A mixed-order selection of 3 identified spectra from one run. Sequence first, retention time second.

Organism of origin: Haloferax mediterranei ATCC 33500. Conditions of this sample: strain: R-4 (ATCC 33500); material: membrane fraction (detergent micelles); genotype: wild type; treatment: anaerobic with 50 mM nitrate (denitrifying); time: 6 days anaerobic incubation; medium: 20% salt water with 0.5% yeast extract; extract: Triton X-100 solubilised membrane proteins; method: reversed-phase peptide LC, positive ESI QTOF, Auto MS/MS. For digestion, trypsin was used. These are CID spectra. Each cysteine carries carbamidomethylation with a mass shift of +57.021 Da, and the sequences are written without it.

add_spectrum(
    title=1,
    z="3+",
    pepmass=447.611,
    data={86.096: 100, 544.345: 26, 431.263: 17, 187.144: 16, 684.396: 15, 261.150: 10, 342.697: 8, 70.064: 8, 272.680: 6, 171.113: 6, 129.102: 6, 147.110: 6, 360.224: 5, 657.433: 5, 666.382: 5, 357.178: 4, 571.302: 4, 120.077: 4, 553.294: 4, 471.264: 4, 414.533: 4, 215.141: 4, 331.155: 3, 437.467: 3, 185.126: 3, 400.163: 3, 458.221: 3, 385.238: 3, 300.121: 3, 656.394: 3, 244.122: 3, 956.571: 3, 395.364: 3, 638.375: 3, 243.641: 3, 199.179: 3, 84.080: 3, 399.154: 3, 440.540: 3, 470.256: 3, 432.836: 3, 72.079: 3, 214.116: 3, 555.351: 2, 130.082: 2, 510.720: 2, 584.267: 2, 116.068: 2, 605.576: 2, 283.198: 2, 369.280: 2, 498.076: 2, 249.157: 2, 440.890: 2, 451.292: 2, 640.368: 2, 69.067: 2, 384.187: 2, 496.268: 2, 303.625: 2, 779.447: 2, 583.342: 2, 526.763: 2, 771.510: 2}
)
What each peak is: y1 +K = 147.11 | y3 +VN = 360.22 | y4 +A = 431.26 | y5 +I = 544.35 | y5^2+ = 272.68 | y6 +I = 657.43 | y9 +GEL = 956.57 | b2 +TL = 215.14 | b4 +GI = 385.24 | b6 +GE = 571.30 | b7 +L = 684.40 | y1-H2O = 129.10 | b6-H2O = 553.29 | b7-H2O = 666.38 | a2 = 187.14 | a7 = 656.39 | int(LG) = 171.11 | int(GIGE) = 357.18 | imm. V = 72.08 | imm. K-NH3 = 84.08 | imm. L/I = 86.10
Interpretation: TLGIGELIIAVNK - 99%
Eluted at 93.5 min

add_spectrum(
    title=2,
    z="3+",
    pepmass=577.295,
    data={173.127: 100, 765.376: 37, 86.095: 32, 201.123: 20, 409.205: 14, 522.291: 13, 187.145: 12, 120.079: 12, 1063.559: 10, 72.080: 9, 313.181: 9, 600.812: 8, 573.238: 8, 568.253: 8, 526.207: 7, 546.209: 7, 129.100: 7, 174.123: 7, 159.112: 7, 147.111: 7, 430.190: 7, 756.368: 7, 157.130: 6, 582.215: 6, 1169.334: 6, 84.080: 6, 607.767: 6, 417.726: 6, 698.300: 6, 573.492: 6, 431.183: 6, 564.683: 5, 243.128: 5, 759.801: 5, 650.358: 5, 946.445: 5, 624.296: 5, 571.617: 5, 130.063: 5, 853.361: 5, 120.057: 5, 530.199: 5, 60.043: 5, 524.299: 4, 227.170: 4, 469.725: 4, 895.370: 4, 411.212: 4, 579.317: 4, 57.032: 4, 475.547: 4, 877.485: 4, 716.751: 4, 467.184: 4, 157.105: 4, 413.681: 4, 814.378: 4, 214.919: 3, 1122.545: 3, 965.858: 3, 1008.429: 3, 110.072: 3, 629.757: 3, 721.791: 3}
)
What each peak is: y1 +K = 147.11 | y3 +FD = 409.21 | y4 +I = 522.29 | y9 = 1063.56 | y10^2+ +H = 600.81 | y11^2+ +V = 650.36 | y13^2+ +DD = 765.38 | b2 +SI = 201.12 | b4 +DD = 431.18 | b8 = 853.36 | y13-H2O^2+ = 756.37 | a2 = 173.13 | precursor-NH3^3+ = 571.62 | int(DDVH) = 467.18 | imm. S = 60.04 | imm. V = 72.08 | imm. K-NH3 = 84.08 | imm. L/I = 86.10 | imm. H = 110.07 | imm. F = 120.08
Interpretation: SIDDVHDALEIIFDK - 99%
Eluted at 100.5 min

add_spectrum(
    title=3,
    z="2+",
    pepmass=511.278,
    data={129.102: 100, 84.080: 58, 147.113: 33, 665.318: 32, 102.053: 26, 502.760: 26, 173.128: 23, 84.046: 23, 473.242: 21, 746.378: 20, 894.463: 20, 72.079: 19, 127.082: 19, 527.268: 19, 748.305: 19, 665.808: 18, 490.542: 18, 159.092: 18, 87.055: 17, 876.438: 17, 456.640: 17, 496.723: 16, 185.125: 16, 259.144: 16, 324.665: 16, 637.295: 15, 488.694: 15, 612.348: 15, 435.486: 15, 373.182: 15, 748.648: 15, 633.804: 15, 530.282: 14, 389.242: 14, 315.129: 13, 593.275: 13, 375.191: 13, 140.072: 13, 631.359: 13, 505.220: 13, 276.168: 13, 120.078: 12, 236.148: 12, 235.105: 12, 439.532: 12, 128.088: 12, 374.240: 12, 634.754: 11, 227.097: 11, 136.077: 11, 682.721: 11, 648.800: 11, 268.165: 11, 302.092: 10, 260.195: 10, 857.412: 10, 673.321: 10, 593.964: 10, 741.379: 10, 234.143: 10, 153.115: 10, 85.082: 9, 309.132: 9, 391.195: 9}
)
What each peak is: y1 +K = 147.11 | y2 +I = 260.20 | y3 +N = 374.24 | y5 +AW = 631.36 | y6 +D = 746.38 | b2 +KF = 276.17 | b3 +D = 391.20 | b5^2+ +AW = 324.67 | y1-H2O = 129.10 | y7-NH3 = 876.44 | b2-NH3 = 259.14 | b3-H2O = 373.18 | precursor-NH3^2+ = 502.76 | imm. K-NH3 = 84.08 | imm. N = 87.06 | imm. W = 159.09 | imm. K-NH3 13C = 85.08
Interpretation: KFDAWNIK - 95%
Eluted at 47.5 min